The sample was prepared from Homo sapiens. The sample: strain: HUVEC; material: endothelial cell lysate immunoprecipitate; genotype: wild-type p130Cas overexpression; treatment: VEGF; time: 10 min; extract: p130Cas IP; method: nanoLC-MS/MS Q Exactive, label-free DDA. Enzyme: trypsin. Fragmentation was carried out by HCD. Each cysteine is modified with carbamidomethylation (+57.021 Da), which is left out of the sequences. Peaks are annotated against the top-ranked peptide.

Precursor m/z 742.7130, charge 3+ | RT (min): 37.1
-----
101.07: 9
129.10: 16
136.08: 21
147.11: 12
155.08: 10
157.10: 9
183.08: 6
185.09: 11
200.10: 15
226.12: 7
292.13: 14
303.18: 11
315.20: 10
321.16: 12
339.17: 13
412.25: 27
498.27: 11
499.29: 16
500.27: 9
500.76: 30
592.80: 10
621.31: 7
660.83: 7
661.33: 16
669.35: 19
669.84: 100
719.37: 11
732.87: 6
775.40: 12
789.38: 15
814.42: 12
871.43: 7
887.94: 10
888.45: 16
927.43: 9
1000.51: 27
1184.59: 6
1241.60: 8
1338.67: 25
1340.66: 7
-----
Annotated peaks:
- y1, 147.11
- y3, 315.20
- y4, 412.25
- y5, 499.29
- y7, 775.40
- y9, 1000.51
- y9++, 500.76
- y11, 1184.59
- y11++, 592.80
- y12, 1241.60
- y12++, 621.31
- y13, 1338.67
- y13++, 669.84
- y14++, 719.37
- b2, 200.10
- b5, 498.27
- b6, 661.33
- b7, 789.38
- b8, 888.45
- y1-H2O, 129.10
- y13-H2O++, 660.83
- b2-NH3, 183.08
- b8-NH3, 871.43
- PG internal, 155.08
- PS-CO internal, 157.10
- PS internal, 185.09
- PQ internal, 226.12
- YQ internal, 292.13
- PGPS internal, 339.17
- imm. Q, 101.07
- imm. Y, 136.08
Peptide candidates:
1. AQQGLYQVPGPSPQFQ(+0.98)SPPAK - highly likely, 95%
Calculated monoisotopic mass: 2225.1117 Da
Mass error: +2.5 ppm
Taxon: Homo sapiens
Measured neutral mass: 2225.117 Da
Order taken from the database: A1-Q2, Q3-L5, P11-S12, P13-Q14, F15-Q16, P19-A20